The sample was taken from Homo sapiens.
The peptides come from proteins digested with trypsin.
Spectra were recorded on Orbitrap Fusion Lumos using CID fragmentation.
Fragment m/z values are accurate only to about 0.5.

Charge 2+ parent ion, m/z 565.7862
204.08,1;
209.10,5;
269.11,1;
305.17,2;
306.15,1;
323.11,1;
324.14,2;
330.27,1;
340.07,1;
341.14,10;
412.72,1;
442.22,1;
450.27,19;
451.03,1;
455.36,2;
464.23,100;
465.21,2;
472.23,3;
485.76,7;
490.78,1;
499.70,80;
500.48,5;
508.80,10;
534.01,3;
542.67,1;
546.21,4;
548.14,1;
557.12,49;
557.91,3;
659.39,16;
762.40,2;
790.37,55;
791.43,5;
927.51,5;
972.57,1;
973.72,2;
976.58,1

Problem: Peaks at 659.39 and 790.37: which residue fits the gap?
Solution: Delta = 130.98; match: methionine (M) (residue mass 131.04).

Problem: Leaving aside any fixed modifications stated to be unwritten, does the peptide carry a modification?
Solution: Yes, a TMT 6/10/11-plex tag on the N-terminus.

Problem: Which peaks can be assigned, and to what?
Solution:
| m/z | ion |
|---|---|
| 204.08 | y2 +AN |
| 341.14 | y3 +H |
| 472.23 | y4 +M |
| 546.21 | b3 +(+229.16)-GMQ |
| 659.39 | b4 +L |
| 790.37 | b5 +M |
| 927.51 | b6 +H |
| 464.23 | b6(2+) |
| 499.70 | b7(2+) +A |
| 557.12 | precursor-H2O(2+) |
| 791.43 | b5+i |

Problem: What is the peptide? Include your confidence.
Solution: (+229.16)-GMQLMHAN
Estimated confidence: 99%

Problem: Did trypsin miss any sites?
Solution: Zero missed sites.